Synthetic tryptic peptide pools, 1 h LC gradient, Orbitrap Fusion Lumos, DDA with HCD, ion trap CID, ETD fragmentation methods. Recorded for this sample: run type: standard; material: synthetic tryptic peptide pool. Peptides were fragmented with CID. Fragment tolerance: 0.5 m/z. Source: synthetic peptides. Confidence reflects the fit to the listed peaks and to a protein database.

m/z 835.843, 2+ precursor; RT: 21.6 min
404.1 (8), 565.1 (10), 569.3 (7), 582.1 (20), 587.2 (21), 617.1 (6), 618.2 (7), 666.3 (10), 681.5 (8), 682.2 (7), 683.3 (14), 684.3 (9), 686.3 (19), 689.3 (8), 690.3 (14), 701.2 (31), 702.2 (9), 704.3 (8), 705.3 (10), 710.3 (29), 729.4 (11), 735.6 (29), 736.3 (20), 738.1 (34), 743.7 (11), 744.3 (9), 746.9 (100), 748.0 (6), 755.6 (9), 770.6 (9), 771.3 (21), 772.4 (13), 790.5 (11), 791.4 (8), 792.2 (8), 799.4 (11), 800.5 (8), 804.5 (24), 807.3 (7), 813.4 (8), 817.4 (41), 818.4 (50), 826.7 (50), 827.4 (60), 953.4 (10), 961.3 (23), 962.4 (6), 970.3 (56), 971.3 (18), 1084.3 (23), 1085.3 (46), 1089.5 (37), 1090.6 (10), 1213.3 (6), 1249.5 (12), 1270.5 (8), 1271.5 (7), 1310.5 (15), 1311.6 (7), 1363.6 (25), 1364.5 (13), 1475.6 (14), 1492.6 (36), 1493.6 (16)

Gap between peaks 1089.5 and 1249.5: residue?
The gap comes to 160.0. The residue that fits is cysteine (C) with carbamidomethylation, residue mass 160.0.

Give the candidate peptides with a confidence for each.
AIDTGENPYKC(+57.02)NEC(+57.02)
Confidence in the match: 0.99

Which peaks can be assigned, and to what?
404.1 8 y3-18
565.1 10 y4-17
569.3 7 b6-18
582.1 20 y4
587.2 21 b6
617.1 6 ?
618.2 7 ?
666.3 10 ?
681.5 8 ?
682.2 7 b12(2+)
683.3 14 b7-18
684.3 9 ?
686.3 19 y11(2+)
689.3 8 ?
690.3 14 ?
701.2 31 b7
702.2 9 b7 13C
704.3 8 ?
705.3 10 ?
710.3 29 y5
729.4 11 ?
735.6 29 ?
736.3 20 ?
738.1 34 ?
743.7 11 y12(2+)
744.3 9 ?
746.9 100 b13(2+)
748.0 6 ?
755.6 9 ?
770.6 9 ?
771.3 21 ?
772.4 13 ?
790.5 11 ?
791.4 8 ?
792.2 8 ?
799.4 11 ?
800.5 8 ?
804.5 24 ?
807.3 7 ?
813.4 8 ?
817.4 41 ?
818.4 50 ?
826.7 50 precursor-18(2+)
827.4 60 ?
953.4 10 ?
961.3 23 b9
962.4 6 b9 13C
970.3 56 y7
971.3 18 y7 13C
1084.3 23 y8
1085.3 46 ?
1089.5 37 b10
1090.6 10 b10 13C
1213.3 6 y9
1249.5 12 b11
1270.5 8 y10
1271.5 7 y10 13C
1310.5 15 ?
1311.6 7 ?
1363.6 25 b12
1364.5 13 b12 13C
1475.6 14 b13-17
1492.6 36 b13
1493.6 16 b13 13C

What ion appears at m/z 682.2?
m/z: 682.2 | Ion: b12(2+) | Description: the first 12 residues (AIDTGENPYKCN), charge 2+

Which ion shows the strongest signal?
The peak at m/z 746.9 is b13(2+): the first 13 residues (AIDTGENPYKCNE), charge 2+.

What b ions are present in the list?
b6, b7, b9, b10, b11, b12 and b13.

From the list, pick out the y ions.
y4, y5, y7, y8, y9, y10, y11 and y12.